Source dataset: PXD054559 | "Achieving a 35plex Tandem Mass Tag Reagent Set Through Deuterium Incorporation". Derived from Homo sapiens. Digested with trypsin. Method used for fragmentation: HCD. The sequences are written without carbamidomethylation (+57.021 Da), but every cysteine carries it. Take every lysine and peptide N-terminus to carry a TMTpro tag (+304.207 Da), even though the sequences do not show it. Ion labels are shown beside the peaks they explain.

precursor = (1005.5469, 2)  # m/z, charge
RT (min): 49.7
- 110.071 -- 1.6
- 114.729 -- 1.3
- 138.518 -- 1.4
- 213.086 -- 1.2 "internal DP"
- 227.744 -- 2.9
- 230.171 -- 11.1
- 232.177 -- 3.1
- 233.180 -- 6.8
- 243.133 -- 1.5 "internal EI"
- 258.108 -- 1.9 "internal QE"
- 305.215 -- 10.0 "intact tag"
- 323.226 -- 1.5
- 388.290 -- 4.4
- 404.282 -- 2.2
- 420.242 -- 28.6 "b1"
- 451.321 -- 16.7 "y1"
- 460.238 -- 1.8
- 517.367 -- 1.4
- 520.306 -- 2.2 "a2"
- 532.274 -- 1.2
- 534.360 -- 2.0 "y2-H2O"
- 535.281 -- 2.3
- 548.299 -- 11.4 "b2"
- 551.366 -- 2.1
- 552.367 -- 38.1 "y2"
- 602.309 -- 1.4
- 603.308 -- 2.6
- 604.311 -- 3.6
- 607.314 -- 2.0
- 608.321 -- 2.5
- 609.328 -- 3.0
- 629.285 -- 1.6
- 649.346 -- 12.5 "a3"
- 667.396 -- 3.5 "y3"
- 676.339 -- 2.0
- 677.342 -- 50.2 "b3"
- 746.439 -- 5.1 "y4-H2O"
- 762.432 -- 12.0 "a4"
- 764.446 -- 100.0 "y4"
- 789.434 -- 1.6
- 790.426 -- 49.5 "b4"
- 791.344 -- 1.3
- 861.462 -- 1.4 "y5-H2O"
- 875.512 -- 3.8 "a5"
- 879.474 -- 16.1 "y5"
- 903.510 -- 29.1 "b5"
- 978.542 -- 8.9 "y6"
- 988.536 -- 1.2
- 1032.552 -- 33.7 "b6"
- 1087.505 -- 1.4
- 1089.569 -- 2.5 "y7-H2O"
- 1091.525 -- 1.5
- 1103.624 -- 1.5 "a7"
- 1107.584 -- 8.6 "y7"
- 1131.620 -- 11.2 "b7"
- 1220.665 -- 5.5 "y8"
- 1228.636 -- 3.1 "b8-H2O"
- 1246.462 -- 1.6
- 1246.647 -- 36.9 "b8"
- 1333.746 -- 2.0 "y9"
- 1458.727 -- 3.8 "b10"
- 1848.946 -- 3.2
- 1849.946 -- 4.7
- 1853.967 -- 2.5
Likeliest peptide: DQEIIEVDPDTK
Match confidence: confident
Formula: C75[13C]14H146N16[15N]4O31
Calculated mass: 2009.0814 Da
Mass error: -1.1 ppm
Cleavages seen: 11 of 11
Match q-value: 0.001
Species: Homo sapiens
Specificity: one end was not made by the enzyme